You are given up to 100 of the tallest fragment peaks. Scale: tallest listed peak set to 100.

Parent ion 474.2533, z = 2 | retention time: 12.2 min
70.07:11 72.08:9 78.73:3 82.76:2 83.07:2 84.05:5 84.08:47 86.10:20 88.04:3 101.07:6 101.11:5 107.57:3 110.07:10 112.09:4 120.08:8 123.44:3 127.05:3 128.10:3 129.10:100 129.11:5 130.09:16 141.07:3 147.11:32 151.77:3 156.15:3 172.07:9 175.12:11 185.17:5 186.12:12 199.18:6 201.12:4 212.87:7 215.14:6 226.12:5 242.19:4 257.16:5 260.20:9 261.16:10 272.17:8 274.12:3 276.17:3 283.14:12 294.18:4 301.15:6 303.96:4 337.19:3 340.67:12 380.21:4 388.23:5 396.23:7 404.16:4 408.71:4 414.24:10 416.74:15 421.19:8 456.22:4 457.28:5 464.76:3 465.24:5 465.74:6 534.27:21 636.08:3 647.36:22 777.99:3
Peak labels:
- y1+ +K, 147.11
- y2+ +N, 261.16
- y3+ +C[Carbamidomethyl], 421.19
- y4+ +L, 534.27
- y5+ +I, 647.36
- y6++ +K, 388.23
- y7++ +G, 416.74
- b3+ +DGK, 301.15
- b4+ +I, 414.24
- y1-H2O+, 129.10
- y1-NH3+, 130.09
- y3-NH3+, 404.16
- b3-H2O+, 283.14
- b4-H2O+, 396.23
- a1+, 88.04
- p-NH3++, 465.74
- Imm-K-NH3, 84.08
- Imm-L/I, 86.10
- Imm-K, 101.11
Potential peptides:
- DGKILC[Carbamidomethyl]NK: almost certain, 99%
Modified residues: carbamidomethylation on C6; Molecular formula: C39H70N12O13S; Calculated monoisotopic mass: 946.4906 Da; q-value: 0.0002; Source protein: Four and a half LIM domains protein 1 (Fhl1, P97447); Species: Mus musculus

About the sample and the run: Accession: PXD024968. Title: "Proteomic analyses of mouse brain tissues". Organism: Mus musculus. Proteolysis was carried out with trypsin. Instrument and fragmentation method: Q Exactive HF, HCD.